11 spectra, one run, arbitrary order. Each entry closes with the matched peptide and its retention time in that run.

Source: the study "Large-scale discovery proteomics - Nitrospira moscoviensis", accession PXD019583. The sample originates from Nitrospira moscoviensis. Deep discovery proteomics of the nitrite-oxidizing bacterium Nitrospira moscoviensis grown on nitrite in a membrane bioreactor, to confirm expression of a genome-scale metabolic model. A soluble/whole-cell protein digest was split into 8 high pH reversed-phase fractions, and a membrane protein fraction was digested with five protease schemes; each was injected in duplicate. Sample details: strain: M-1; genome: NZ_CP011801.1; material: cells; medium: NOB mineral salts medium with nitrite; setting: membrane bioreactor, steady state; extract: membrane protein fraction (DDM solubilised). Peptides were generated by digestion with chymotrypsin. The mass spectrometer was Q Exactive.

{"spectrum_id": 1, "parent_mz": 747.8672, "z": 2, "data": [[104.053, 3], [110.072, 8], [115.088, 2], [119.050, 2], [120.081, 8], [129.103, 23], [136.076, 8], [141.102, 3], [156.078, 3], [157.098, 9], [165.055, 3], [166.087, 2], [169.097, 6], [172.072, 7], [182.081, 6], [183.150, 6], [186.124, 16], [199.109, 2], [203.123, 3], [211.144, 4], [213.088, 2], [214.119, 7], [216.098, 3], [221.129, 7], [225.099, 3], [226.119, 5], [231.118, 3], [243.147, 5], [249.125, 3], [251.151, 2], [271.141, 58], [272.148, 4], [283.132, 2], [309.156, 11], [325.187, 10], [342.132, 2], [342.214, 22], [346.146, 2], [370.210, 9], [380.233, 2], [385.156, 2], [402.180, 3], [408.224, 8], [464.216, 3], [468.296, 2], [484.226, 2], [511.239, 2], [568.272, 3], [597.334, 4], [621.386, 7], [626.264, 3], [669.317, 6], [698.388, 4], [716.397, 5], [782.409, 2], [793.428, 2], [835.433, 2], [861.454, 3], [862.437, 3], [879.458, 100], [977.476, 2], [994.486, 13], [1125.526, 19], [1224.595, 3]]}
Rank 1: VGNVMDPITRETY (confident, 99%)
Peaks accounted for:
immonium M 104.053
a2 129.103
immonium Y 136.076
b2 157.098
int GN 172.072
y1 182.081
int PI-CO 183.150
int NV-CO 186.124
int VM-CO 203.123
int PI 211.144
int DP 213.088
int NV 214.119
int VM 231.118
a3 243.147
b3 271.141
y2 283.132
a4 342.214
int VMD 346.146
b4 370.210
int GNVM 402.180
int PITR 468.296
b5-NH3 484.226
y4 568.272
int PITRE 597.334
y5 669.317
int PITRET 698.388
y6 782.409
y7-H2O 861.454
y7-NH3 862.437
y7 879.458
y8 994.486
y9 1125.526
y10 1224.595
RT: 24.5 min

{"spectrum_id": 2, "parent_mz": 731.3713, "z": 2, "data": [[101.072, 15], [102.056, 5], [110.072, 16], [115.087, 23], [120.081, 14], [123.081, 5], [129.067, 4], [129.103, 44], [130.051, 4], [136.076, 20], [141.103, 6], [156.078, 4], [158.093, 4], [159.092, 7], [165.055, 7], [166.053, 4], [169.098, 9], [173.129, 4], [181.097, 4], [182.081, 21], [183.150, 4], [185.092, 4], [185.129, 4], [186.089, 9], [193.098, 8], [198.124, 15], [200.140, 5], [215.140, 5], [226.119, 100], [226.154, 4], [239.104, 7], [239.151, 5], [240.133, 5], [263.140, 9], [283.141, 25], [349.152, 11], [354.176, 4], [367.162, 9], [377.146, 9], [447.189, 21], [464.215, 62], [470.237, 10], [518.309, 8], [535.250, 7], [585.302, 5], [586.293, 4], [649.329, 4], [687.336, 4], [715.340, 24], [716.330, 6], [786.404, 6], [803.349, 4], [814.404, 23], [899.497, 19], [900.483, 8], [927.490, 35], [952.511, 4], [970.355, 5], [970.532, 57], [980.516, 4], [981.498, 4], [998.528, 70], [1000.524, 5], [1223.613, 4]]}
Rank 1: ERTAQEVLAPQGY (confident, 99%)
Peaks accounted for:
immonium Q 101.072
a1 102.056
immonium Y 136.076
y1 182.081
y2 239.104
int PQG 283.141
y3-H2O 349.152
int APQG 354.176
y3 367.162
y4-NH3 447.189
y4 464.215
y5 535.250
b5 586.293
b6 715.340
b7 814.404
a8 899.497
b8 927.490
a9 970.532
b9-H2O 980.516
b9-NH3 981.498
b9 998.528
RT: 21.0 min

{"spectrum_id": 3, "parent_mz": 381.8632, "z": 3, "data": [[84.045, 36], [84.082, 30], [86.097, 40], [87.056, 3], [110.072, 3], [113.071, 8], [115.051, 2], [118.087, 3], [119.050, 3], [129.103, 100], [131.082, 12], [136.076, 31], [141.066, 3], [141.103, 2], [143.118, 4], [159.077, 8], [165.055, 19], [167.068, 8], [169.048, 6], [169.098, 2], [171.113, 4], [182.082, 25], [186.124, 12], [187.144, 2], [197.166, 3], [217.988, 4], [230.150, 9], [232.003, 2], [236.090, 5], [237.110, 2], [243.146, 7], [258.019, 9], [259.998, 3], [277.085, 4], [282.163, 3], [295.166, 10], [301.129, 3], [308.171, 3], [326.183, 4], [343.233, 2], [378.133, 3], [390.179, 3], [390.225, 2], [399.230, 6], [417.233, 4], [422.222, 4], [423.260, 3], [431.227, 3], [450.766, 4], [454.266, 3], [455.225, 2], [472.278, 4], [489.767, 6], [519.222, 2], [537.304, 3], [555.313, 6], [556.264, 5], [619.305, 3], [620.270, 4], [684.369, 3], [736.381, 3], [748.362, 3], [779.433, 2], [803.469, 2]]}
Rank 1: TGGKM(ox)ETKLY (confident, 99%)
Peaks accounted for:
immonium E-H2O 84.045
immonium K-NH3 84.082
immonium L/I 86.097
a2 131.082
immonium Y 136.076
b2-H2O 141.066
b2 159.077
y1 182.082
b5-H2O++ 237.110
int GGK 243.146
y2 295.166
b4-H2O 326.183
int TKL 343.233
int M(ox)ET 378.133
int GGKM(ox) 390.179
y3 423.260
int ETKL 472.278
b6 620.270
RT: 7.1 min

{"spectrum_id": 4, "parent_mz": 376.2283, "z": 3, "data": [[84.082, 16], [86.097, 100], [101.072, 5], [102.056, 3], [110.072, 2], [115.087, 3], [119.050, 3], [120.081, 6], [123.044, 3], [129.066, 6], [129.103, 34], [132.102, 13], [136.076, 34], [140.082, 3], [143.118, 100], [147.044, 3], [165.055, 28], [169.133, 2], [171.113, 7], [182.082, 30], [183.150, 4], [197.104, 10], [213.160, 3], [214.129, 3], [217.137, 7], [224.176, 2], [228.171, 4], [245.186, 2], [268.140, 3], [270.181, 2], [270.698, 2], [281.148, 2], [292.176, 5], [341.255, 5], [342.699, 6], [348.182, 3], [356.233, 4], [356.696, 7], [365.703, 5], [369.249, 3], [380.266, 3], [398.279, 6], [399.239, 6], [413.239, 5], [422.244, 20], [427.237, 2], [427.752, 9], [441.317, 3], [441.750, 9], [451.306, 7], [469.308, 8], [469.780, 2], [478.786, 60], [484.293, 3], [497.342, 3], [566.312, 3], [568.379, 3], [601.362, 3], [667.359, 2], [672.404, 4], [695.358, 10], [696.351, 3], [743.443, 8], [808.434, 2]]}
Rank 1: GIGRAAAREIL (confident, 99%)
Peaks accounted for:
immonium L/I 86.097
immonium E 102.056
y1 132.102
a2 143.118
b2 171.113
int GR 214.129
y2 245.186
int REI 399.239
b9++ 441.750
y9-H2O++ 469.780
y9++ 478.786
y5 601.362
y6 672.404
y7 743.443
RT: 17.0 min

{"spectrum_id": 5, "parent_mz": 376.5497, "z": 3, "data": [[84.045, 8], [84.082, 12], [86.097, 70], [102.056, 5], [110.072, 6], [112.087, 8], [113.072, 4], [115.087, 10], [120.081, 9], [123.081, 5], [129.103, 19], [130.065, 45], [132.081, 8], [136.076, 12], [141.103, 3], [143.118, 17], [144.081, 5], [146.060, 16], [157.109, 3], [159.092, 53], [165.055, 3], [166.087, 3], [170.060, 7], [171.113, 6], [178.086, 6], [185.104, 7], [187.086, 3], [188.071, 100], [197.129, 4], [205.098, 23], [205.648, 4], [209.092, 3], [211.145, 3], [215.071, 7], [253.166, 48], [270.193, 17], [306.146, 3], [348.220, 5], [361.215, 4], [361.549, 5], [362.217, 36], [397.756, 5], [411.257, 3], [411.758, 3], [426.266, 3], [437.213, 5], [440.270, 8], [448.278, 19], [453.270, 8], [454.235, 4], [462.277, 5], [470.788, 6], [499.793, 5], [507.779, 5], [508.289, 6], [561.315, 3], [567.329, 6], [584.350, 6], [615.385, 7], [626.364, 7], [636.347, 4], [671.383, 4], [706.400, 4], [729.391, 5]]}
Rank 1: IRPAERVTW (confident, 99%)
Peaks accounted for:
immonium E-H2O 84.045
immonium L/I 86.097
immonium E 102.056
immonium R-NH3 112.087
immonium W 159.092
y1-H2O 187.086
y1 205.098
b2-NH3 253.166
b2 270.193
y2 306.146
b6++ 362.217
b8-H2O++ 453.270
b8++ 462.277
y8++ 507.779
y4 561.315
b5 567.329
b6-NH3 706.400
RT: 15.5 min

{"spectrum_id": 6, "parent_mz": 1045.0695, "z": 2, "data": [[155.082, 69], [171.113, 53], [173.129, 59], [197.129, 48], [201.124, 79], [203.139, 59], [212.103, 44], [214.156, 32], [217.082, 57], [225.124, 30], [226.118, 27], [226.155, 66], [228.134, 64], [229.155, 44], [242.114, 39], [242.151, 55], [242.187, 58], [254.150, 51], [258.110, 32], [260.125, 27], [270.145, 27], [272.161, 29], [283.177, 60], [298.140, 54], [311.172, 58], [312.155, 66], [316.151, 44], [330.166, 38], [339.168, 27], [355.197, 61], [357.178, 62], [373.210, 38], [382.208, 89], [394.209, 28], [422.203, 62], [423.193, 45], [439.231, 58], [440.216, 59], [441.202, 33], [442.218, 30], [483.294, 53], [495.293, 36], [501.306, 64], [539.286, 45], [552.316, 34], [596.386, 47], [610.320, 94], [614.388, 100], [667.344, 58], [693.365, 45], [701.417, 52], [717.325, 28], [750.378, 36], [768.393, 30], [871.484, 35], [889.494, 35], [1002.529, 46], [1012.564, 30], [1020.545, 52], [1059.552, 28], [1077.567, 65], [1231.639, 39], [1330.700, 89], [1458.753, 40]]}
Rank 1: LKSATISSTMGPGVQLDTVAL (confident, 99%)
Peaks accounted for:
y2 203.139
int GPG 212.103
int SAT-H2O 242.114
b2 242.187
int PGV 254.150
int SAT 260.125
int TVA 272.161
int DTV-H2O 298.140
int GPGV 311.172
int LDT-H2O 312.155
int DTV 316.151
int LDT 330.166
int QLD 357.178
int SATI 373.210
int PGVQ 382.208
b5-H2O 483.294
int PGVQL 495.293
b5 501.306
b11++ 539.286
b6-H2O 596.386
int PGVQLD 610.320
b6 614.388
b7 701.417
b9-H2O 871.484
b9 889.494
b10-H2O 1002.529
y10 1012.564
b10 1020.545
b11-H2O 1059.552
b11 1077.567
b13 1231.639
b14 1330.700
b15 1458.753
RT: 31.8 min

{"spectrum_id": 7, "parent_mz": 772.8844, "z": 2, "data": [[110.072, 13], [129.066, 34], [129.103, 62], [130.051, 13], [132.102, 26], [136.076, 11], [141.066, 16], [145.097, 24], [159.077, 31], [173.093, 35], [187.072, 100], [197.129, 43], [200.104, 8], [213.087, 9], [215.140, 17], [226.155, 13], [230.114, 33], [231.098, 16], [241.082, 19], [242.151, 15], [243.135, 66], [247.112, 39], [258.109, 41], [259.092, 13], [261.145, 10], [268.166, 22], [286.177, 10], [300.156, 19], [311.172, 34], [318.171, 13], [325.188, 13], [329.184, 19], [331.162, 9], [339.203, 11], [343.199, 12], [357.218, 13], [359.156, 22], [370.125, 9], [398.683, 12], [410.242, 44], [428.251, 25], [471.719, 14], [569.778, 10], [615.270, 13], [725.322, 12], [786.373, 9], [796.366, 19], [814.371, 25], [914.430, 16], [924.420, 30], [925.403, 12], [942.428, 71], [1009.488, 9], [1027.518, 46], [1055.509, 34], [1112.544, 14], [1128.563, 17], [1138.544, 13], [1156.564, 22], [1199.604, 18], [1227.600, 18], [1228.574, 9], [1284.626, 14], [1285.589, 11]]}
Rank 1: EEEARQAQITAGEL (confident, 99%)
Peaks accounted for:
y1 132.102
int TAG 230.114
a2 231.098
b2-H2O 241.082
y2-H2O 243.135
int AGE 258.109
b2 259.092
y2 261.145
int ITA-H2O 268.166
int ITA 286.177
y3-H2O 300.156
y3 318.171
int QIT-H2O 325.188
int QIT 343.199
int TAGE 359.156
b3-H2O 370.125
b7-H2O++ 398.683
b8++ 471.719
b10-H2O++ 569.778
b5 615.270
b6-H2O 725.322
a7 786.373
b7-H2O 796.366
b7 814.371
a8 914.430
b8-H2O 924.420
b8-NH3 925.403
b8 942.428
a9 1027.518
b9 1055.509
a10 1128.563
b10-H2O 1138.544
b10 1156.564
a11 1199.604
b11 1227.600
b12 1284.626
RT: 19.7 min

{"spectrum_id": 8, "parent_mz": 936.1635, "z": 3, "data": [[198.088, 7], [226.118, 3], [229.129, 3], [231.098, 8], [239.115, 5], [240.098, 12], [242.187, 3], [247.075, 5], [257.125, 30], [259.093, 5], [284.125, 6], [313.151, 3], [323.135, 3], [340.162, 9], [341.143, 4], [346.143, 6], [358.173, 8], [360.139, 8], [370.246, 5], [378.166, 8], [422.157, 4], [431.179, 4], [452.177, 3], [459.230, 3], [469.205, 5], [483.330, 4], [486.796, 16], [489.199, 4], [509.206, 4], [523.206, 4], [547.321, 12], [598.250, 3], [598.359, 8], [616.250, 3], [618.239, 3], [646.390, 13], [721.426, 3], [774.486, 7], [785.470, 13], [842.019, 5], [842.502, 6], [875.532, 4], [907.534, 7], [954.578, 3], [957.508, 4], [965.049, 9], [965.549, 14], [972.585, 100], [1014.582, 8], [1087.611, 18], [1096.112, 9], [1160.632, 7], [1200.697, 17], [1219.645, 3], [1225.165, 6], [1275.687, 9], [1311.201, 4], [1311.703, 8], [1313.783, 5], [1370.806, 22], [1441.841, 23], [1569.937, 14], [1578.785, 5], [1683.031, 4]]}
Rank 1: NAATEEYVDMIKAGIIDPTKVSRTAL (confident, 99%)
Peaks accounted for:
a3 229.129
int TE 231.098
b3-H2O 239.115
b3-NH3 240.098
int IK 242.187
int DM 247.075
b3 257.125
int EE 259.093
b4-H2O 340.162
b4-NH3 341.143
int VDM 346.143
b4 358.173
int TEE 360.139
int IKAG 370.246
int YVD 378.166
int EEY 422.157
int ATEE 431.179
int VDMI 459.230
b5-H2O 469.205
y9++ 486.796
int YVDM 509.206
int TEEY 523.206
y5 547.321
b6-H2O 598.250
y6 646.390
y14++ 721.426
y7 774.486
y15++ 785.470
y16++ 842.019
y8 875.532
y17++ 907.534
y9-H2O 954.578
y18++ 965.049
y18++ iso1 965.549
y9 972.585
y19++ 1014.582
y10 1087.611
y20++ 1096.112
y21++ 1160.632
y11 1200.697
y22++ 1225.165
y23++ 1275.687
y24++ 1311.201
y24++ iso1 1311.703
y12 1313.783
y13 1370.806
y14 1441.841
y15 1569.937
y16 1683.031
RT: 35.9 min

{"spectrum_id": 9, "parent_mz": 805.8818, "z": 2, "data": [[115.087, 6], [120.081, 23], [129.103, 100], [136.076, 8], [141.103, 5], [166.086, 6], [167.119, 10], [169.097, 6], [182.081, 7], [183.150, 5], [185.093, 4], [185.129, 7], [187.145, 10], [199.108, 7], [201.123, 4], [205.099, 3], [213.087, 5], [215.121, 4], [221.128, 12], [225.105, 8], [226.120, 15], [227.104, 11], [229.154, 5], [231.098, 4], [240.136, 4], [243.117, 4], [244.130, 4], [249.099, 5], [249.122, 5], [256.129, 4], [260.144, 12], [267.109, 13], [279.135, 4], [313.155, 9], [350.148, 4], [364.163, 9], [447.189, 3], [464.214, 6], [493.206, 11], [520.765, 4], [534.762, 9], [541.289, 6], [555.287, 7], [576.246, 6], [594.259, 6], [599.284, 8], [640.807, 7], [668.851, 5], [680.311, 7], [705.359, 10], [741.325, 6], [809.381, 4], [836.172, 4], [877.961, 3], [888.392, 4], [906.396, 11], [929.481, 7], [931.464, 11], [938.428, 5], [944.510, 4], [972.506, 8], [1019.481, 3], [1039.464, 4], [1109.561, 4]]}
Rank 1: KMTGSSLPEHETFF (confident, 99%)
Peaks accounted for:
immonium F 120.081
y1 166.086
b2-NH3 243.117
b2 260.144
y2 313.155
int PEH 364.163
int PEHE 493.206
b10++ 534.762
b11++ 599.284
b12-H2O++ 640.807
y5 680.311
b7 705.359
int PEHETF 741.325
y7-H2O 888.392
y7 906.396
b9 931.464
y8 1019.481
RT: 22.8 min

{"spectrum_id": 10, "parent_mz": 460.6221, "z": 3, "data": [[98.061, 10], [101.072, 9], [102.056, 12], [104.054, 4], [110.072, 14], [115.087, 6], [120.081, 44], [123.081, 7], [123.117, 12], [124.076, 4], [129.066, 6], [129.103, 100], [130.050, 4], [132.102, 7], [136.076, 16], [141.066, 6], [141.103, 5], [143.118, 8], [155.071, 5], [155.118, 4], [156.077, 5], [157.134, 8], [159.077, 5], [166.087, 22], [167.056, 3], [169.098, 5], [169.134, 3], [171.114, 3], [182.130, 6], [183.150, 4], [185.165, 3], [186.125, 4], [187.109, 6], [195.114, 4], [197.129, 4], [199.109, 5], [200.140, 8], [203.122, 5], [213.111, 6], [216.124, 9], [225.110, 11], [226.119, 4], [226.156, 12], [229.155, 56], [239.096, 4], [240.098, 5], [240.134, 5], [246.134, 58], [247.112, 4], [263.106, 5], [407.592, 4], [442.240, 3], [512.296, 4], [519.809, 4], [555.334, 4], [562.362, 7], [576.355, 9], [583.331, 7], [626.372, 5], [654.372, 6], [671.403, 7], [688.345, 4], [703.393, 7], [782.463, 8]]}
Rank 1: ARGIGGAAKKAGIPL (confident, 99%)
Peaks accounted for:
y1 132.102
y2 229.155
b6 512.296
b12++ 519.809
a7 555.334
b13++ 576.355
b7 583.331
a8 626.372
b8 654.372
b9 782.463
RT: 15.2 min

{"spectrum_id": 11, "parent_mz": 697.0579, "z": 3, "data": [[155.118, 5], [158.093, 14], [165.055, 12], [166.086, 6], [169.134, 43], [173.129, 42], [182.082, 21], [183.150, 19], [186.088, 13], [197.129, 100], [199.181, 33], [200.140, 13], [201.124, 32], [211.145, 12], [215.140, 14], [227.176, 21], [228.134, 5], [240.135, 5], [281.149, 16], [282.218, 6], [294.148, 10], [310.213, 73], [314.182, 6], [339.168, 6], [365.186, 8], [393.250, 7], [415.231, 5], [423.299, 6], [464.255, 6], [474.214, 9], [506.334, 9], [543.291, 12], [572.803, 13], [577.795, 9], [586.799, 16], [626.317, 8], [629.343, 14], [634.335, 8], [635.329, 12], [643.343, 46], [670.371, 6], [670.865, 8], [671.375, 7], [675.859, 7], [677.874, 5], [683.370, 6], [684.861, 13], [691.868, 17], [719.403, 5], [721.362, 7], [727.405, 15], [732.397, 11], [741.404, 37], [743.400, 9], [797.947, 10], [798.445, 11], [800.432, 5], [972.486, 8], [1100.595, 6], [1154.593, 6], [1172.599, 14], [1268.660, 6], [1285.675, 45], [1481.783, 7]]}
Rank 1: NAKTQKEGDSIIPVIITVY (confident, 99%)
Peaks accounted for:
a2 158.093
y1 182.082
b2 186.088
y2 281.149
int IPV 310.213
b3 314.182
b4 415.231
int IIPV 423.299
b5 543.291
b11-H2O++ 577.795
b11++ 586.799
b12-H2O++ 634.335
b12++ 643.343
b6 671.375
b13++ 691.868
b14-H2O++ 732.397
b14++ 741.404
b15++ 797.947
b15++ iso1 798.445
b7 800.432
b9 972.486
b11-H2O 1154.593
b11 1172.599
b12-NH3 1268.660
b12 1285.675
b14 1481.783
RT: 30.8 min